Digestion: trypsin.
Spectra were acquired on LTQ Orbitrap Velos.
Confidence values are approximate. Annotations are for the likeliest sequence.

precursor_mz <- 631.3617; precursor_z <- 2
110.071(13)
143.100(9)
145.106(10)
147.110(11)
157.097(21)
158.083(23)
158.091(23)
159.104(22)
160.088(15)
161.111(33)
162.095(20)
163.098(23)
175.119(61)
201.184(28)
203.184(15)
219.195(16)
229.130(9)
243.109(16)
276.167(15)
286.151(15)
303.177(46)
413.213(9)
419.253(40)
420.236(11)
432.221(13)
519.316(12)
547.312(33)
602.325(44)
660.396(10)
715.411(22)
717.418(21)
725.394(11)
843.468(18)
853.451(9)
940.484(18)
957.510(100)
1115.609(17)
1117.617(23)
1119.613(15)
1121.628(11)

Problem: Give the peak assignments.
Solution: 175.119 -> y1; 303.177 -> y3; 602.325 -> y6; 419.253 -> b1; 547.312 -> b2; 158.091 -> y1-NH3; 715.411 -> y7; 717.418 -> b4; 843.468 -> y8; 286.151 -> y3-NH3; 432.221 -> y4; 519.316 -> a2; 660.396 -> b3; 229.130 -> y2-NH3

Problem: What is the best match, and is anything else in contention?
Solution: {"[+304.2054]-NQIGIEGAR": 0.99}

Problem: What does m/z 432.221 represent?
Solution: m/z 432.221 is due to y4, that is, the last 4 residues (EGAR), charge 1+.

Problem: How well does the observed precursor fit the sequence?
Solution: By calculation the m/z is 631.3619, which means an error of -0.4 ppm.

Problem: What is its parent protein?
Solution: Uncharacterized protein (PHATRDRAFT_54869, B7G685), residues 180 to 188.